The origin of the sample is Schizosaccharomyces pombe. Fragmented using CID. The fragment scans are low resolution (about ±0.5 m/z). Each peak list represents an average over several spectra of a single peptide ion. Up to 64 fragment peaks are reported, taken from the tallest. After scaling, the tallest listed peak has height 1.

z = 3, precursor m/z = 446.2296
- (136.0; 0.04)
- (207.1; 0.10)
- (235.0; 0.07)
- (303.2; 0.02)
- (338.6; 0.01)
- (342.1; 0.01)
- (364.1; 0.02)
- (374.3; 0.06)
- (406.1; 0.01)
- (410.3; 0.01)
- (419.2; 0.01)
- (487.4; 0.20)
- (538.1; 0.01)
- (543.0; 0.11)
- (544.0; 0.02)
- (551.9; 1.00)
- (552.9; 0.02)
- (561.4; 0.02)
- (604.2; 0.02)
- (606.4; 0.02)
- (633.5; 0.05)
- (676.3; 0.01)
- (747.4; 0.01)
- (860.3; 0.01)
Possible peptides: {"AYEILADEEKR": "high, 99%"}
Modifications: none
Elemental formula: C58H93N15O21
Matched intensity: 89%
Bond coverage: 6 of 10
Protein: Mitochondrial protein import protein mas5 (mas5, O74752)
Location: 51-61
Residues the ladder does not order: D7-E9, K10-R11
Fragment matches:
* 303.2 = y(2)
* 676.3 = y(5)
* 747.4 = y(6)
* 374.3 = y(6)^2+
* 487.4 = y(8)^2+
* 551.9 = y(9)^2+
* 633.5 = y(10)^2+
* 235.0 = b(2)
* 543.0 = y(9)-18^2+
* 207.1 = a(2)
* 136.0 = imm(Y)